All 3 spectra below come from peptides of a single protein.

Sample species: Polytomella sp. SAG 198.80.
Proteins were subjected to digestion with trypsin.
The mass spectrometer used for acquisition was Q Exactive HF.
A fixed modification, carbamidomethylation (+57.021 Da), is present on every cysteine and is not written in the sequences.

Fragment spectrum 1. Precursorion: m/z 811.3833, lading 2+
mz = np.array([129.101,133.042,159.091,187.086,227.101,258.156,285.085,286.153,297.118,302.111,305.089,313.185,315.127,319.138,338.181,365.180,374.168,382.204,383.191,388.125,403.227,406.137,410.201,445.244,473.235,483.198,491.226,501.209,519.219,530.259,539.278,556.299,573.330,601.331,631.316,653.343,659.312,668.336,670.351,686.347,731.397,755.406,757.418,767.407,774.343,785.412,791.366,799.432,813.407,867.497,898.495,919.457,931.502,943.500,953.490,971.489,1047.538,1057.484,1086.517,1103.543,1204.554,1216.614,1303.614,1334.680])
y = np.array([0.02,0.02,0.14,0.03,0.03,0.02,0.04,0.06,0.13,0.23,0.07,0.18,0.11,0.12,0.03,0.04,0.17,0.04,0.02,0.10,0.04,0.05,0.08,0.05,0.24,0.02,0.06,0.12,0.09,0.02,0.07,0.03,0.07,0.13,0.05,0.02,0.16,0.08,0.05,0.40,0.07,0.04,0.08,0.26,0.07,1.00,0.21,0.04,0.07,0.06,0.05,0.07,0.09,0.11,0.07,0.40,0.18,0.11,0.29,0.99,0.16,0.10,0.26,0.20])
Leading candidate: SGCTLPSKPEFVWN
Match probability: 99%
Interpreted peaks: C(cam) immonium 133.042, W immonium 159.091, y2-NH3 302.111, b3 305.089, int PSK 313.185, y2 319.138, int PEF 374.168, b4-H2O 388.125, b4 406.137, int PEFV 473.235, a5 491.226, b5-H2O 501.209, b5 519.219, int PSKPE 539.278, int PEFVW 659.312, int PSKPEF 686.347, y6-NH3 774.343, y6 791.366, y7 919.457, b10 1057.484, y9-NH3 1086.517, y9 1103.543, b11 1204.554, y10 1216.614, b12 1303.614

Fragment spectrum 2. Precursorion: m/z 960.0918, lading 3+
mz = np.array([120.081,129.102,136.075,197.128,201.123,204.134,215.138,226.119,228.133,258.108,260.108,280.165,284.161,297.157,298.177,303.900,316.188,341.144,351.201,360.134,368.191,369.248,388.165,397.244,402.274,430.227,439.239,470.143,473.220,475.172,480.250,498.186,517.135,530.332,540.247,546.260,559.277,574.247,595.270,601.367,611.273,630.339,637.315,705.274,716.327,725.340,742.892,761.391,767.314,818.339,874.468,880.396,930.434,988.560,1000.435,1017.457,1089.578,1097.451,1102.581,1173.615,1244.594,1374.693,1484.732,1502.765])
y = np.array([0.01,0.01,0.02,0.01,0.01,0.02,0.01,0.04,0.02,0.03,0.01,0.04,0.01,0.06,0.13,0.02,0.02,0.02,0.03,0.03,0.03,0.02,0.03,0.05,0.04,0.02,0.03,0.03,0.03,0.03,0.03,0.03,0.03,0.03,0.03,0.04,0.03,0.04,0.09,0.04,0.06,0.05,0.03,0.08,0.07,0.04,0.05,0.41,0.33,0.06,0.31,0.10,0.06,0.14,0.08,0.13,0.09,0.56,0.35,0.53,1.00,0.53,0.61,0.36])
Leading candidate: VCQWMLQAPQAASYFGCIGDDEFGK
Match probability: 99%
Interpreted peaks: F immonium 120.081, y1-H2O 129.102, Y immonium 136.075, y2 204.134, b2 260.108, int QAP 297.157, y3 351.201, int APQA 368.191, b3 388.165, int CQW 475.172, y4 480.250, b4 574.247, y5 595.270, b5 705.274, y7 767.314, y8 880.396, b8-NH3 1000.435, b8 1017.457, y10 1097.451
Likely interfering peptide: ITTVQEAADLICAQIAAK, charge 2, m/z 958.51; its peaks: b2 215.138, b3 316.188, y6 601.367, y7 761.391, y10 1102.581

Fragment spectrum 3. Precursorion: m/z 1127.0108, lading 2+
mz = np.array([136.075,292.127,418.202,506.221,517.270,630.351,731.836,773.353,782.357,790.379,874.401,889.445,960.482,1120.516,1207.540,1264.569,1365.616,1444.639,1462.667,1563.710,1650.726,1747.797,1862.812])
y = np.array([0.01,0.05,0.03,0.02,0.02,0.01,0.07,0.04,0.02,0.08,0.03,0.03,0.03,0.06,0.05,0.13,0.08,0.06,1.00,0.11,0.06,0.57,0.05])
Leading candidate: YQVDPSTPTGSCAVCIVGGER
Match probability: 99%
Interpreted peaks: Y immonium 136.075, b2 292.127, y4 418.202, b4 506.221, y5 517.270, y6 630.351, y14++ 731.836, y15++ 782.357, y7 790.379, y17++ 874.401, y8 889.445, y9 960.482, y10 1120.516, y11 1207.540, y12 1264.569, y13 1365.616, y14-H2O 1444.639, y14 1462.667, y15 1563.710, y16 1650.726, y17 1747.797, y18 1862.812

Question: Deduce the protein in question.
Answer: Adenosine kinase (PPAR00522_LOCUS11291, A0A7S0YGI6, Polytomella parva).

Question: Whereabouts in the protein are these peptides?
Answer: VCQWMLQAPQAASYFGCIGDDEFGK (74-98), YQVDPSTPTGSCAVCIVGGER (113-133), SGCTLPSKPEFVWN (336-349).

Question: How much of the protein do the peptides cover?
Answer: Covered: 60 of 349 residues = 17%.